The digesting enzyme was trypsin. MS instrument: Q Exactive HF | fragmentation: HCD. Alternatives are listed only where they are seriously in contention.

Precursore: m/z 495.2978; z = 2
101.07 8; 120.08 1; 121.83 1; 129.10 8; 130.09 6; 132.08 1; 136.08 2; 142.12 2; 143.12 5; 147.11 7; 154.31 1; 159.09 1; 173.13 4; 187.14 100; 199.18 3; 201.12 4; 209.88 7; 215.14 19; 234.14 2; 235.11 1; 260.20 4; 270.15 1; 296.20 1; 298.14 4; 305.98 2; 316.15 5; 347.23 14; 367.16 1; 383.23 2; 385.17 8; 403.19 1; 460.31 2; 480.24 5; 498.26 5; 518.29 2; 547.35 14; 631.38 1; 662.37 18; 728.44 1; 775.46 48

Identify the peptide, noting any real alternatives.
1) TLLDSISIK	very strong

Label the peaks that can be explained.
m/z 129.10: y1-H2O+
m/z 130.09: y1-NH3+
m/z 147.11: y1+
m/z 173.13: internal SI-CO
m/z 187.14: a2+
m/z 201.12: internal SI
m/z 215.14: b2+
m/z 260.20: y2+
m/z 298.14: internal LDS-H2O
m/z 316.15: internal LDS
m/z 347.23: y3+
m/z 460.31: y4+
m/z 547.35: y5+
m/z 662.37: y6+
m/z 775.46: y7+

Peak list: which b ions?
b2.

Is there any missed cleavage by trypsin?
None.